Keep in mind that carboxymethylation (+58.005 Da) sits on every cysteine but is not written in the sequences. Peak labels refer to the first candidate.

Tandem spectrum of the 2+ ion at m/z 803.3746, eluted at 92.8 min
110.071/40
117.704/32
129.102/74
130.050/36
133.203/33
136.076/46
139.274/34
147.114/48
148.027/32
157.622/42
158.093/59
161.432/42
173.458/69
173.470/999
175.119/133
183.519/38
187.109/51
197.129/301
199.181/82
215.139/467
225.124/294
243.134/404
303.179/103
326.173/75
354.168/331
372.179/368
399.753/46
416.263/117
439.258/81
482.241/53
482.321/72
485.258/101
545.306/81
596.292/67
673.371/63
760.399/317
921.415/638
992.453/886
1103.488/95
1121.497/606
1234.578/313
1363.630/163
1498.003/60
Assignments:
| m/z | ion |
|---|---|
| 158.09 | y1-NH3 |
| 175.12 | y1 |
| 215.14 | a2 |
| 225.12 | b2-H2O |
| 243.13 | b2 |
| 303.18 | y2 |
| 354.17 | b3-H2O |
| 372.18 | b3 |
| 416.26 | y3 |
| 485.26 | b4 |
| 545.31 | y4 |
| 596.29 | b5-H2O |
| 673.37 | y5 |
| 760.40 | y6 |
| 921.42 | y7 |
| 992.45 | y8 |
| 1103.49 | y9-H2O |
| 1121.50 | y9 |
| 1234.58 | y10 |
| 1363.63 | y11 |
Putative peptide: ELELEACSQELQR
Certainty: near certain
Alternatives: none in contention
Modifications: only the fixed ones; Molecular formula: C65H108N18O27S; Monoisotopic mass: 1604.7352 Da; Bonds covered: 11 of 12; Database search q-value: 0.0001; Protein: Leucine zipper putative tumor suppressor 2 (LZTS2, Q9BRK4); Location: 503-515; Observed mass: 1604.735 Da

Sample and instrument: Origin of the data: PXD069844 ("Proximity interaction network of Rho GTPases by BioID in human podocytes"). The sample originates from Homo sapiens. The enzyme used for digestion was trypsin. Mass spectrometer used: Orbitrap Fusion.